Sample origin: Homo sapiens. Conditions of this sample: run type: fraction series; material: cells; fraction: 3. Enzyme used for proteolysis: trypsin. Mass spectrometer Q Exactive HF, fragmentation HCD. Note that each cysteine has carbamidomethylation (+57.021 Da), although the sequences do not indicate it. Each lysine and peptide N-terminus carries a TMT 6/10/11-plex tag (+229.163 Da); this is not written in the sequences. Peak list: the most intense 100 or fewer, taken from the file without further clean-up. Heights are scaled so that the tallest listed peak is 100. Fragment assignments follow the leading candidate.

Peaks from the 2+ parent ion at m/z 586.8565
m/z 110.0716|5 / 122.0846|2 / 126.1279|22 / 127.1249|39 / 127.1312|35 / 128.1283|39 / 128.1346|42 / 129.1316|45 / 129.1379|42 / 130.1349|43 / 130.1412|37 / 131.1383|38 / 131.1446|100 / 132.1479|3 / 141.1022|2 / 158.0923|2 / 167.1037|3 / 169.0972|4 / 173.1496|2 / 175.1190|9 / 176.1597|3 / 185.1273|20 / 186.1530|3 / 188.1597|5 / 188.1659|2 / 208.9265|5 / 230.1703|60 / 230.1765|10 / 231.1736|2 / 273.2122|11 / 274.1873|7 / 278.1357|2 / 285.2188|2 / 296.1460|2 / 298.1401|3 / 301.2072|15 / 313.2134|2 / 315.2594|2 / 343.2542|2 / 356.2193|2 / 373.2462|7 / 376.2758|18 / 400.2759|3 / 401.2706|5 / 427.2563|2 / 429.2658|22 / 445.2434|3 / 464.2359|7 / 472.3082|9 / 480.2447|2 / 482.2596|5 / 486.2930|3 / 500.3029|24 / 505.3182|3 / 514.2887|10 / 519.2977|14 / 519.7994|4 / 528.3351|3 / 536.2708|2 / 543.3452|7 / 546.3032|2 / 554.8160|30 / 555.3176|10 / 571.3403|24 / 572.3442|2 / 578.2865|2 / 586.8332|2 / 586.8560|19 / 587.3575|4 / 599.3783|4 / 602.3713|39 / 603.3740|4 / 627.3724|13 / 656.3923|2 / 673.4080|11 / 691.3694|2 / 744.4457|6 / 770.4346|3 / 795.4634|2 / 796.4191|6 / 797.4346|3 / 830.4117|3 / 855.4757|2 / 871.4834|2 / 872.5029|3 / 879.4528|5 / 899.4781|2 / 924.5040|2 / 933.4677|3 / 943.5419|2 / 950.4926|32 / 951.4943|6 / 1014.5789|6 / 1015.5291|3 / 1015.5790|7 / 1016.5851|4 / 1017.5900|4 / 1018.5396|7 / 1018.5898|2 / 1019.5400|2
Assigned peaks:
y1+ +K 376.28
y2+ +E 505.32
y3+ +P 602.37
y4+ +A 673.41
y5+ +A 744.45
y6+ +Q 872.50
b1+ +A 301.21
b2+ +Q 429.27
b3+ +A 500.30
b4+ +A 571.34
b6+ +PE 797.43
y6-NH3+ 855.48
a1+ 273.21
a2+ 401.27
a3+ 472.31
a4+ 543.35
precursor++ 586.86
int APE 298.14
whole tag 230.17
tag reporter 126.13
tag reporter 127.12
tag reporter 127.13
tag reporter 128.13
tag reporter 128.13
tag reporter 129.13
tag reporter 129.14
tag reporter 130.13
tag reporter 130.14
tag reporter 131.14
tag reporter 131.14
tag reporter isotope 132.15
whole tag isotope 231.17
b4+ isotope 572.34
precursor++ isotope 587.36
y3+ isotope 603.37
Match: AQAAPEK [99%]
Modifications: only the fixed ones | Molecular formula: C46[13C]8H91N11[15N]2O15 | Calculated mass: 1171.6967 Da | Error: +1.5 ppm | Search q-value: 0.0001 | Protein's organism: Homo sapiens | Neutral mass: 1171.698 Da | Order taken from the database: none
Apparently also in the isolation window: IGQQNEVR/2 at m/z 586.83, with y1+ 175.12, y2+ 274.19, b2+ 400.28, b3+ 528.34, b4+ 656.39, b5+ 770.43, y7+ 830.41, b6+ 899.48